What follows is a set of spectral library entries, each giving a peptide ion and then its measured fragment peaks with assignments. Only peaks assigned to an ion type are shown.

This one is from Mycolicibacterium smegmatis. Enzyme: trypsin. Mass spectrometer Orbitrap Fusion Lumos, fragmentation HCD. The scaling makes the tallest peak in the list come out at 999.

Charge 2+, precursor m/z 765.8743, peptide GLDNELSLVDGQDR
143.117 190 a(2)
171.112 150 b(2)
230.076 78 internal DN
475.224 495 y(4)
512.195 169 b(5)-17
529.220 160 b(5)
590.250 448 y(5)
689.318 545 y(6)
802.402 436 y(7)
889.433 999 y(8)
1002.516 450 y(9)
1131.564 102 y(10)
Certainty: 99%

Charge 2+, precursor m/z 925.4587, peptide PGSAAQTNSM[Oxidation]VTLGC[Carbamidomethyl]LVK
155.081 132 b(2)
224.102 150 b(3)-18
242.112 357 b(3)
246.180 217 y(2)
285.155 126 a(4)
295.139 296 b(4)-18
313.149 310 b(4)
331.142 154 internal LGC[Carbamidomethyl]
356.192 219 a(5)
359.264 135 y(3)
366.176 172 b(5)-18
384.186 324 b(5)
512.244 327 b(6)
519.294 143 y(4)
576.315 521 y(5)
595.281 127 b(7)-18
613.292 115 b(7)
689.399 230 y(6)
790.446 450 y(7)
889.515 218 y(8)
893.459 999 prec-64(2+)
916.453 220 prec-18(2+)
916.950 290 prec-17(2+)
972.552 135 y(9)-64
1059.584 212 y(10)-64
1060.468 126 b(11)
1123.582 178 y(10)
1173.626 201 y(11)-64
1237.623 210 y(11)
1274.672 315 y(12)-64
1338.671 317 y(12)
1402.732 136 y(13)-64
1466.730 153 y(13)
1537.765 126 y(14)
Certainty: 99%